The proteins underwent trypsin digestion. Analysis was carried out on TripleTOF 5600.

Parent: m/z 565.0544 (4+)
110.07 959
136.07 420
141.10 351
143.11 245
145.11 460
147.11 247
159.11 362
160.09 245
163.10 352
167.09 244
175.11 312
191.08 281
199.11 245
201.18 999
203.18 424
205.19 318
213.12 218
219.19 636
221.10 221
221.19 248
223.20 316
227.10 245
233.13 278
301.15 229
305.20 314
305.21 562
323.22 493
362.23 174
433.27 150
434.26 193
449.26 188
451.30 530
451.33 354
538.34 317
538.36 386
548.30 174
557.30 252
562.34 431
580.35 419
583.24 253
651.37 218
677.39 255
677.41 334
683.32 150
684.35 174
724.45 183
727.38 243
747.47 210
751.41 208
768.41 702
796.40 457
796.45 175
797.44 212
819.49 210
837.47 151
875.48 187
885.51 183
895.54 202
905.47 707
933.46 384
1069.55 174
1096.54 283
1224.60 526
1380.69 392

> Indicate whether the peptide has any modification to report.
Yes, report an iTRAQ 8-plex tag on K16.

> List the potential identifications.
HERPYLHYQVGVTPEK[iTRAQ8plex]
Assignment confidence: 0.99

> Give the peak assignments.
y1 (451.33), y3 (677.41), b5 (683.32), b6 (796.40), b7 (933.46), b8 (1096.54), b9 (1224.60), b11 (1380.69), a6 (768.41), a7 (905.47), immonium H (110.07), immonium Y (136.07)

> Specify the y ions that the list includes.
y1 and y3.

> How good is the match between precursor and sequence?
The theoretical m/z is 565.0562, which gives an error of -3.2 ppm.